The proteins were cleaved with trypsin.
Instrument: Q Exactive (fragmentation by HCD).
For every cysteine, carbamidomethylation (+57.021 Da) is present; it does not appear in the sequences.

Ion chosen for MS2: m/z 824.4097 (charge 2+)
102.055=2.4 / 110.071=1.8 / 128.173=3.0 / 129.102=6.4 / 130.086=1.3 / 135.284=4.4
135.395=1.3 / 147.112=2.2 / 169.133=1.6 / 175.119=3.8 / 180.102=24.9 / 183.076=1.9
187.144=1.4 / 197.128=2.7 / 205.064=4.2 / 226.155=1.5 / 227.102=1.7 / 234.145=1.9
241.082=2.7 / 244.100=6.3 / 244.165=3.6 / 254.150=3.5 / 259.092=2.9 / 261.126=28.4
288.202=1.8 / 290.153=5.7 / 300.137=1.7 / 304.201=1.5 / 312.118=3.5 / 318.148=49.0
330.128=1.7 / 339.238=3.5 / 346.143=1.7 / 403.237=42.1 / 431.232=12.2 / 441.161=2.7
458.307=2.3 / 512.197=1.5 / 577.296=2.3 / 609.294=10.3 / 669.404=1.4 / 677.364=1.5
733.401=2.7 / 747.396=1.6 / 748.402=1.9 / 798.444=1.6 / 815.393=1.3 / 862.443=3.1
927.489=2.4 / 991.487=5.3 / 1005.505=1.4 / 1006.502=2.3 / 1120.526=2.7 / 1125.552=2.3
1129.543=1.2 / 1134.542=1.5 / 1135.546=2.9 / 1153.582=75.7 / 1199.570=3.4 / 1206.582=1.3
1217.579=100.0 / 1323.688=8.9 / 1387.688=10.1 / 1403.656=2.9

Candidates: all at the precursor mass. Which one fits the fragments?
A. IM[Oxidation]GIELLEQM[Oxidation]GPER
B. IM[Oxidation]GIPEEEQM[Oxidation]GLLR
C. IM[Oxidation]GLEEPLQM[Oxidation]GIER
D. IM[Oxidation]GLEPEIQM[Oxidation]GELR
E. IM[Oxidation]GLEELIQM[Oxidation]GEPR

Option B: IM[Oxidation]GIPEEEQM[Oxidation]GLLR. Compare the matched b and y ions: 7 for A, 13 for B, 8 for C, 10 for D and 7 for E.

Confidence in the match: 99%
Interpreted peaks:
m/z 102.055: immonium E
m/z 175.119: y1
m/z 197.128: b2-CH4SO
m/z 205.064: internal M[Oxidation]G
m/z 227.102: internal PE
m/z 241.082: internal EE-H2O
m/z 254.150: b3-CH4SO
m/z 259.092: internal EE
m/z 261.126: b2
m/z 288.202: y2
m/z 290.153: a3
m/z 300.137: b3-H2O
m/z 318.148: b3
m/z 403.237: a4
m/z 431.232: b4
m/z 458.307: y4
m/z 577.296: y10-CH4SO++
m/z 609.294: y10++
m/z 669.404: y6-CH4SO
m/z 733.401: y6
m/z 798.444: y7-CH4SO
m/z 815.393: p-H2O++
m/z 862.443: y7
m/z 927.489: y8-CH4SO
m/z 991.487: y8
m/z 1120.526: y9
m/z 1153.582: y10-CH4SO
m/z 1199.570: y10-H2O
m/z 1217.579: y10
m/z 1323.688: y12-CH4SO
m/z 1387.688: y12